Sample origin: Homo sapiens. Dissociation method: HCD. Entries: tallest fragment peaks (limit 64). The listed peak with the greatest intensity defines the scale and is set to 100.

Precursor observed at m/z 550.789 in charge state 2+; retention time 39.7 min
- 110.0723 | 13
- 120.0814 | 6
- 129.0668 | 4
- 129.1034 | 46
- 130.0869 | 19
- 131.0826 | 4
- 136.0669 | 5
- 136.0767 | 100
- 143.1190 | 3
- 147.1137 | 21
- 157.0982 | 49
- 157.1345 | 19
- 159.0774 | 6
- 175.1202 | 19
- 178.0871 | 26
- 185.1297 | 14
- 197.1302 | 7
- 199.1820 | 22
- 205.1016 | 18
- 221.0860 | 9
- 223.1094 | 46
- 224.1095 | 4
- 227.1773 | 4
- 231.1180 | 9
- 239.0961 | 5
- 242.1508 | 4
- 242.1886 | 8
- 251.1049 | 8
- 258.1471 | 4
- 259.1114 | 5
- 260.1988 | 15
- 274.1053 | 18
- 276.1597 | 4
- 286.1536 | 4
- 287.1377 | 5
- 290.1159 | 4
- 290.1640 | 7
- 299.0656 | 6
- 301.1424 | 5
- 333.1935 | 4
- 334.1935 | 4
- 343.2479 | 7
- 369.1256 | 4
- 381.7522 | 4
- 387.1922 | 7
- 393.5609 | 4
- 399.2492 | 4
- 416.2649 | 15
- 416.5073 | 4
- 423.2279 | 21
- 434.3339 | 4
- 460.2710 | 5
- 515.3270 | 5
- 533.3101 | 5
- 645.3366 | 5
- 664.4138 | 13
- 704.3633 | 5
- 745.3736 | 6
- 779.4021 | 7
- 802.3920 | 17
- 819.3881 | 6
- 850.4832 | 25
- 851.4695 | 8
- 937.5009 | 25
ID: YSGELKFEK (very high)
Matched intensity: 47%
Fragment assignments:
mz,ion
147.1137,y1 +K
276.1597,y2 +E
423.2279,y3 +F
664.4138,y5 +LK
850.4832,y7 +GE
937.5009,y8 +S
251.1049,b2 +YS
129.1034,y1-H2O
130.0869,y1-NH3
258.1471,y2-H2O
533.3101,y4-H2O
290.1159,b3-H2O
223.1094,a2
274.1053,int. SGE
387.1922,int. SGEL
120.0814,F immonium
136.0767,Y immonium